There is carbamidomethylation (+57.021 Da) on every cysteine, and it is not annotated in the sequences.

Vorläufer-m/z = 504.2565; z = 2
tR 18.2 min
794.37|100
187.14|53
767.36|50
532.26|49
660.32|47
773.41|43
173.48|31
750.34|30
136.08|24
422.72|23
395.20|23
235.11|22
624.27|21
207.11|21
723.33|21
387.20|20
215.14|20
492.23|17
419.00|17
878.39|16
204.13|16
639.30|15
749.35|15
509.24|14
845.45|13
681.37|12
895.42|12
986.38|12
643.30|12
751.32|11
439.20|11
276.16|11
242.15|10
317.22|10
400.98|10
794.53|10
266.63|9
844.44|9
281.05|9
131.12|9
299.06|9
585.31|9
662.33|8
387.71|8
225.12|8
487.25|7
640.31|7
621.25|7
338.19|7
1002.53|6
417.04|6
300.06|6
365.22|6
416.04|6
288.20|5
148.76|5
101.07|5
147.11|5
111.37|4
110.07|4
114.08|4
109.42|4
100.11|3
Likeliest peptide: YALQHGYR
How sure: 99%
Mods: none
Formula: C46H66N14O12
Source protein: Glucose 1-dehydrogenase (SJAG_02010, B6JZH0)
Position in protein: 45-52
Residues whose order the peaks leave open: Y7-R8
Fragment ions: y2 at 338.19, y3 at 395.20, y4 at 532.26, y4++ at 266.63, y5 at 660.32, y6 at 773.41, y6++ at 387.20, y7 at 844.44, y7++ at 422.72, b2 at 235.11, y5-NH3 at 643.30, a2 at 207.11, imm. Q at 101.07, imm. H at 110.07, imm. Y at 136.08
Looks chimeric with: LQQFSEEK, 2+, precursor 504.75. Ions: y1 at 147.11, b2 at 242.15, y2 at 276.16, y4 at 492.23, y5 at 639.30, y6 at 767.36, y7 at 895.42

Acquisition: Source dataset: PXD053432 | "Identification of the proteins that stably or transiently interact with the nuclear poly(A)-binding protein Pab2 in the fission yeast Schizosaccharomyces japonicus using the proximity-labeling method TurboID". Organism: Schizosaccharomyces japonicus. Cleavage enzyme: trypsin. For these measurements the instrument was Orbitrap Fusion and fragmentation was done by HCD.